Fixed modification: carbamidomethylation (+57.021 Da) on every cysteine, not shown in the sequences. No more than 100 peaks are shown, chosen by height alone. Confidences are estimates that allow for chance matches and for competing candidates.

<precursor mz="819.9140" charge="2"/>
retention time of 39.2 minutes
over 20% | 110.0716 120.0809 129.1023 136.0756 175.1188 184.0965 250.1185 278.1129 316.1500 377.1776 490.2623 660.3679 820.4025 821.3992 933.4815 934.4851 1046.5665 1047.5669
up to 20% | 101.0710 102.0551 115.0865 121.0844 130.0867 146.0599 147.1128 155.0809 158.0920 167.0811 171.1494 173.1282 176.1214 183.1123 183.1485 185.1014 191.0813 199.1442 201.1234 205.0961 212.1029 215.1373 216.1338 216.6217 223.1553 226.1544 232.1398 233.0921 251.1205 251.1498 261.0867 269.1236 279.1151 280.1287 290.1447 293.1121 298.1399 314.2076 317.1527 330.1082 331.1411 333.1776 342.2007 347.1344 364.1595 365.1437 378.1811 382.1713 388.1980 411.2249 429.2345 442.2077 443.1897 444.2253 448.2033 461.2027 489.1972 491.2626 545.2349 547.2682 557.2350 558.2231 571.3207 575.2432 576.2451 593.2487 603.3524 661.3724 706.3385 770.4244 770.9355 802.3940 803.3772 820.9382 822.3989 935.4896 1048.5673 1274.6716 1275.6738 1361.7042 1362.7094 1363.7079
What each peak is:
- 136.0756: imm(Y)
- 158.0920: y1-17
- 173.1282: LS-28 internal
- 175.1188: y1
- 176.1214: y1 isotope
- 183.1123: LS-18 internal
- 201.1234: LS internal
- 250.1185: a2
- 251.1205: a2 isotope
- 261.0867: b2-17
- 278.1129: b2
- 279.1151: b2 isotope
- 290.1447: y2
- 298.1399: SK[Succinyl]-18 internal
- 314.2076: LLS internal
- 316.1500: SK[Succinyl] internal
- 317.1527: SK[Succinyl] internal isotope
- 331.1411: LCG internal
- 342.2007: K[Succinyl]L internal
- 347.1344: b3-18
- 365.1437: b3
- 377.1776: y3
- 378.1811: y3 isotope
- 411.2249: SK[Succinyl]L-18 internal
- 429.2345: SK[Succinyl]L internal
- 444.2253: LLCG internal
- 490.2623: y4
- 491.2626: y4 isotope
- 575.2432: b4-18
- 576.2451: b4-18 isotope
- 593.2487: b4
- 603.3524: y5
- 660.3679: y6
- 661.3724: y6 isotope
- 706.3385: b5
- 802.3940: b6-17
- 803.3772: y7-17
- 933.4815: y8
- 934.4851: y8 isotope
- 935.4896: y8 2nd isotope
- 1046.5665: y9
- 1047.5669: y9 isotope
- 1048.5673: y9 2nd isotope
- 1274.6716: y10
- 1275.6738: y10 isotope
- 1361.7042: y11
- 1362.7094: y11 isotope
- 1363.7079: y11 2nd isotope
Top hit: NYSK[Succinyl]LLCGLLSDR
Certainty: 0.99
Next best: none
PTMs: succinylation on K4; Molecular formula: C70H115N19O24S; Monoisotopic mass: 1637.8083 Da; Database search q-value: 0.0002; Source protein: Macrophage migration inhibitory factor (Mif, P34884); Measured neutral mass: 1637.813 Da; Order not shown by the fragments: N1-Y2, L6-C7

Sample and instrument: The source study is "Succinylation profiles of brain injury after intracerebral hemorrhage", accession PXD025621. The sample is from Mus musculus. Conditions of this sample: strain: C57BL/6; material: brain tissue; treatment: sham (saline injection); time: 3 days after surgery; extract: succinyllysine-enriched peptides. The proteins were cleaved with trypsin. The instrument was Q Exactive HF, and the fragmentation method was HCD.